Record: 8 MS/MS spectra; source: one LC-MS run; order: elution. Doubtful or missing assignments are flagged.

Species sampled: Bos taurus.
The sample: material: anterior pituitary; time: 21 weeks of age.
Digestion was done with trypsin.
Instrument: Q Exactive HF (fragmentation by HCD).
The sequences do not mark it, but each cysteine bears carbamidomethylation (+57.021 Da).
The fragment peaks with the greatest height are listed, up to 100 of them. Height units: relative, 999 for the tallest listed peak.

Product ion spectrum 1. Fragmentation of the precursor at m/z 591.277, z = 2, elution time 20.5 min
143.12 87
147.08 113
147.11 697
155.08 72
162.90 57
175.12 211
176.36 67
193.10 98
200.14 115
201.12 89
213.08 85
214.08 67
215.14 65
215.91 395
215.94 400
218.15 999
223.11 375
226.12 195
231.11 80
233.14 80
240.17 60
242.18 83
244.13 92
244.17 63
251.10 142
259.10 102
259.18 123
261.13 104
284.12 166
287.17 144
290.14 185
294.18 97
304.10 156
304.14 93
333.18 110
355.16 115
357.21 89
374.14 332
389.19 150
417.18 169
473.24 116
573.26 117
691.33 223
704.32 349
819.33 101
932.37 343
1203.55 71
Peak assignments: no ion series assigned
Best match: no reliable match
Precursor neutral mass: 1180.539 Da

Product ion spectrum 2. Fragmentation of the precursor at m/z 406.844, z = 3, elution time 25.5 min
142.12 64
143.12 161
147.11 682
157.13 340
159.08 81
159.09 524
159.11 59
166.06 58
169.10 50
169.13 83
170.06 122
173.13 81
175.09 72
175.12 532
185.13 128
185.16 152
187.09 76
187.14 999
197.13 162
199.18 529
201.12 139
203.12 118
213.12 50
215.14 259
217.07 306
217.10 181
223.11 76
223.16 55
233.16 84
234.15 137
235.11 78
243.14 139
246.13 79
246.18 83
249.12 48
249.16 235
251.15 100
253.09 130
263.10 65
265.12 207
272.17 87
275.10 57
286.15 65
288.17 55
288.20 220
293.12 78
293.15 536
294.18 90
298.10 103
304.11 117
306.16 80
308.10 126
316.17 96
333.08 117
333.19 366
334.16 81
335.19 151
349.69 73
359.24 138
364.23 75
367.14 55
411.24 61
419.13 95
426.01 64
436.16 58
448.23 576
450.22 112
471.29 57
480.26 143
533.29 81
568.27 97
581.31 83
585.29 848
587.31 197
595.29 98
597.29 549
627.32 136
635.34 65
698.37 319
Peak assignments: 147.11 [y1], 159.09 [imm. W], 333.19 [y2], 480.26 [y3], 304.11 [b5-NH3++], 595.29 [y4], 316.17 [y2-NH3], 367.14 [b3]
Best match: NDHQEDFWK
Posterior probability: 0.70
Precursor neutral mass: 1217.510 Da

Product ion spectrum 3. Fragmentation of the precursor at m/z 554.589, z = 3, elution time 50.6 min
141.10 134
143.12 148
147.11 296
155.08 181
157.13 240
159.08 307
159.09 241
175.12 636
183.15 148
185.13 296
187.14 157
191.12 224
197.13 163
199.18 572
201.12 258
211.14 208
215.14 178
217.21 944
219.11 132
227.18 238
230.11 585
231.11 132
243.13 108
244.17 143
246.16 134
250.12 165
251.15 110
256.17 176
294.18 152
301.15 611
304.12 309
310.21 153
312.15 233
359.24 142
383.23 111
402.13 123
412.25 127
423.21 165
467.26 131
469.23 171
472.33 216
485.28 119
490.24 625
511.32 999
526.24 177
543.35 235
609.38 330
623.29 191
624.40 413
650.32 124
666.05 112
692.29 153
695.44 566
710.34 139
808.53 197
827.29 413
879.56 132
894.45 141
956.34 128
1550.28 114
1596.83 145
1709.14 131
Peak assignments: 175.12 [y1], 312.15 [y5++], 623.29 [y5], 215.14 [b2], 526.24 [y4], 469.23 [y3], 197.13 [b2-H2O], 187.14 [a2]
Best match: TIVLYECCPGYMR
Posterior probability: 0.75
Precursor neutral mass: 1660.745 Da

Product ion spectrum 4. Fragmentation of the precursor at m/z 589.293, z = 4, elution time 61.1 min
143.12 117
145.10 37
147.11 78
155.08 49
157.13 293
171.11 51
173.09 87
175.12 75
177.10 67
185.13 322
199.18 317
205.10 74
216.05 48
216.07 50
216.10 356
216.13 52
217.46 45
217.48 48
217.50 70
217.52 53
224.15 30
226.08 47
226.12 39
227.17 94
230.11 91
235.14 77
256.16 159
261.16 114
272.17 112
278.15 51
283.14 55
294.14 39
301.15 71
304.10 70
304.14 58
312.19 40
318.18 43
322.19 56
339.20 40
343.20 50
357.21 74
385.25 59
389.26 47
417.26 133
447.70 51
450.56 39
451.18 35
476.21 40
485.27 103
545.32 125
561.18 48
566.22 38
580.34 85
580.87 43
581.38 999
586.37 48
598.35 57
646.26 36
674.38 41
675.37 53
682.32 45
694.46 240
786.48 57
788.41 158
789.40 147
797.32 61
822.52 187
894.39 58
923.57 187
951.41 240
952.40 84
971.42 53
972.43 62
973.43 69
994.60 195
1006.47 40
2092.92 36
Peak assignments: no ion series assigned
Best match: none found
Precursor neutral mass: 2353.143 Da
A peptide near this m/z would explain some peaks: ALATQLPVLPR, 2+, precursor 589.87. Ions: 175.12 [y1], 185.13 [b2], 256.16 [b3], 272.17 [y2], 357.21 [b4], 385.25 [y3], 485.27 [b5], 581.38 [y5], 598.35 [b6], 694.46 [y6], 822.52 [y7], 923.57 [y8], 994.60 [y9]

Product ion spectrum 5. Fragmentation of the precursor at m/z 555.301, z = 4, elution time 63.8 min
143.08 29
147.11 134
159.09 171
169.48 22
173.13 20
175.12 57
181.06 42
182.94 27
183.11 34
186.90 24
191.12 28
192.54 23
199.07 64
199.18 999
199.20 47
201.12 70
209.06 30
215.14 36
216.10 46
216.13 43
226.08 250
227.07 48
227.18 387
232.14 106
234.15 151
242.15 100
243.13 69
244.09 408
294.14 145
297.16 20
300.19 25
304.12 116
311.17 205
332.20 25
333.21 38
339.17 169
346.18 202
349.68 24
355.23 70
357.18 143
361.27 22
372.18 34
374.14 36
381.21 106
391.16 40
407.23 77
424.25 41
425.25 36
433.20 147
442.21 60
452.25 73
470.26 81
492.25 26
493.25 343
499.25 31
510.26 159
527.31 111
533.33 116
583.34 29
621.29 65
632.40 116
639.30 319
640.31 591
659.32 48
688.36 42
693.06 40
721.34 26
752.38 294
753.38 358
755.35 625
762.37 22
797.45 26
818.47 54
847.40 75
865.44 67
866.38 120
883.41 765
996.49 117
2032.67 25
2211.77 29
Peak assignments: 199.18 [a2], 227.18 [b2], 147.11 [y1], 242.15 [internal LGA], 470.26 [b5], 452.25 [b5-H2O], 355.23 [b4], 583.34 [b6], 332.20 [internal IFA]
Best match: ILGADLIFACGETEKPEVKK
Posterior probability: 0.55
Precursor neutral mass: 2217.175 Da
Probably mixed in: ENILEEFSK, 2+, precursor 554.78. Ions: 234.15 [y2], 244.09 [b2], 357.18 [b3], 381.21 [y3], 510.26 [y4], 639.30 [y5], 752.38 [y6]

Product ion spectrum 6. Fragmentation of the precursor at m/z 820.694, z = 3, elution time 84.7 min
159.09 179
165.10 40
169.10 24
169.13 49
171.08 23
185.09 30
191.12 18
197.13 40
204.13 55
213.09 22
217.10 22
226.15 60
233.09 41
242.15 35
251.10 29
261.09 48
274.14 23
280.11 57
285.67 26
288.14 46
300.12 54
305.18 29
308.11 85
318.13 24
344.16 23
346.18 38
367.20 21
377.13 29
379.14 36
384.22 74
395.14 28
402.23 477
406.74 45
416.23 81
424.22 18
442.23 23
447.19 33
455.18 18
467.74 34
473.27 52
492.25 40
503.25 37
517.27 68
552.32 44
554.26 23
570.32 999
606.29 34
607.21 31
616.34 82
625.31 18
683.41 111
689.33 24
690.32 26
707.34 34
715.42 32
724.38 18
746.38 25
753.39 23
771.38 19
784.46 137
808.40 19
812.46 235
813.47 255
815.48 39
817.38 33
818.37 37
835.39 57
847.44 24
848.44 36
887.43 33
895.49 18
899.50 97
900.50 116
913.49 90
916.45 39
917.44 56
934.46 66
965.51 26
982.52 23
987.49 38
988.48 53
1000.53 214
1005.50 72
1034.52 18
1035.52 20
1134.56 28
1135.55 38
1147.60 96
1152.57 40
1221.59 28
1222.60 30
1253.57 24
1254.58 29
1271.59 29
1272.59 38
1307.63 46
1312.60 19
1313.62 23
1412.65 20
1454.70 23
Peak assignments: no ion series assigned
Best match: no peptide assigned
Precursor neutral mass: 2459.060 Da
A peptide near this m/z would explain some peaks: YSIQNTQVAFCFSETIPAPTGK, 3+, precursor 820.40. Ions: 204.13 [y2], 251.10 [b2], 305.18 [y3], 402.23 [y4], 473.27 [y5], 492.25 [b4], 570.32 [y6], 606.29 [b5], 683.41 [y7], 707.34 [b6], 784.46 [y8], 835.39 [b7], 913.49 [y9], 934.46 [b8], 1000.53 [y10], 1005.50 [b9], 1147.60 [y11], 1152.57 [b10], 1307.63 [y12], 1312.60 [b11], 1454.70 [y13]

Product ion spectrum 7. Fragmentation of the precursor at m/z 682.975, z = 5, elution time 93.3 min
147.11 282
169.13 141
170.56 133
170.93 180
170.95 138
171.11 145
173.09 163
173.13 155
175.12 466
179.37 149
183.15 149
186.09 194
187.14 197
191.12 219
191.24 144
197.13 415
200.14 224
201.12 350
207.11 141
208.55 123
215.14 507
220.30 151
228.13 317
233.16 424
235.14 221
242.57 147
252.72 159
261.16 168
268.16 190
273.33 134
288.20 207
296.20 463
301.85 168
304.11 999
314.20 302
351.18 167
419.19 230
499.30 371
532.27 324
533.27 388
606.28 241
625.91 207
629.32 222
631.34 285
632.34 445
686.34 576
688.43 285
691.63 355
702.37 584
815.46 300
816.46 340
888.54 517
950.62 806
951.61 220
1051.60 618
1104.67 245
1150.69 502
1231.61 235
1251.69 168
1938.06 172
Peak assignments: no ion series assigned
Best match: no peptide assigned
Precursor neutral mass: 3409.839 Da

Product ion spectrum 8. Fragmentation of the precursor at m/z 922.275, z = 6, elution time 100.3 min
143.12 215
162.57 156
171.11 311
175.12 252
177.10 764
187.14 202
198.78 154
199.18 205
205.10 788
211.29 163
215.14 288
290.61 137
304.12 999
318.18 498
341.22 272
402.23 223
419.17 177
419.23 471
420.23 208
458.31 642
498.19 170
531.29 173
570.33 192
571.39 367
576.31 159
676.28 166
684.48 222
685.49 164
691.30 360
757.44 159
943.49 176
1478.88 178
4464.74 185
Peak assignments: no ion series assigned
Best match: unassigned
Precursor neutral mass: 5527.606 Da